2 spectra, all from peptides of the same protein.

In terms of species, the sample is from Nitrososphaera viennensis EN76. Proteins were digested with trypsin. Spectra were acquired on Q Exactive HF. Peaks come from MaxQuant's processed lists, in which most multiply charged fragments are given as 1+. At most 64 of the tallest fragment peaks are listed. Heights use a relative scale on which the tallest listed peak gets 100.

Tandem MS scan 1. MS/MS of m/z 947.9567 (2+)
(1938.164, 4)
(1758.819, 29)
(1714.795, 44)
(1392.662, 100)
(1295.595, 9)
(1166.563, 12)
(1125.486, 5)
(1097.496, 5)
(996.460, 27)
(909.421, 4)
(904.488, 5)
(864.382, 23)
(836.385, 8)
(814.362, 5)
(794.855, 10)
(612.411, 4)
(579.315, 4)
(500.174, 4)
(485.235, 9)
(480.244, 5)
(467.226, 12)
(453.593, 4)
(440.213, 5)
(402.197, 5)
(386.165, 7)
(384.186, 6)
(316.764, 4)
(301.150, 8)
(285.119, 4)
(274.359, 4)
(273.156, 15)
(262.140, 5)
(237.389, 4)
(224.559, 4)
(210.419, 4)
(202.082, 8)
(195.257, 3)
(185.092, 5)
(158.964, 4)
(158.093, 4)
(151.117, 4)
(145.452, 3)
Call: SGGVTTPEGISSQDVAFDK
Confidence: firm
Annotated peaks:
* 202.082 = b3
* 262.140 = y2
* 273.156 = a4
* 301.150 = b4
* 384.186 = b5-H2O
* 402.197 = b5
* 480.244 = y4
* 485.235 = b6-H2O
* 579.315 = y5
* 909.421 = y8
* 996.460 = y9
* 1166.563 = y11
* 1295.595 = y12
* 1392.662 = y13

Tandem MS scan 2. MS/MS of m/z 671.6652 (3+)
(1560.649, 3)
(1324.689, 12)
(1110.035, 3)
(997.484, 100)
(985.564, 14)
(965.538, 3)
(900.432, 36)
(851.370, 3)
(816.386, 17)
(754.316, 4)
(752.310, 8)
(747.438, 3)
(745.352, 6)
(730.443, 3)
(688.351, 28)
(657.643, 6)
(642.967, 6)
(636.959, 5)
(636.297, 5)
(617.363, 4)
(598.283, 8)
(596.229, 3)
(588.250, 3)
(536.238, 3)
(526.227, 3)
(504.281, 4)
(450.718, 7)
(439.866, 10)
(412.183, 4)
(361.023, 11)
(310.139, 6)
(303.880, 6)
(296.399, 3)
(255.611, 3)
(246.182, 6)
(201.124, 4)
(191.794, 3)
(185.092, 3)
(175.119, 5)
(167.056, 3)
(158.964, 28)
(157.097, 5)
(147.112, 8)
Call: SPDQAVFALSPPDPESEVK
Confidence: firm
Annotated peaks:
* 147.112 = y1
* 157.097 = a2
* 185.092 = b2
* 201.124 = int. LS
* 246.182 = y2
* 310.139 = int. PPD
* 412.183 = int. PDQA
* 450.718 = y8++
* 536.238 = int. PPDPE
* 598.283 = b6
* 688.351 = y6
* 745.352 = b7
* 816.386 = b8
* 900.432 = y8
* 997.484 = y9

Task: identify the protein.
Uncharacterized protein (NVIE_028080, A0A060HKP0).

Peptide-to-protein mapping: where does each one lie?
SPDQAVFALSPPDPESEVK (311-329), SGGVTTPEGISSQDVAFDK (390-408).

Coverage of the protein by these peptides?
Of the 463 residues in the protein, the peptides cover 38, or 8%.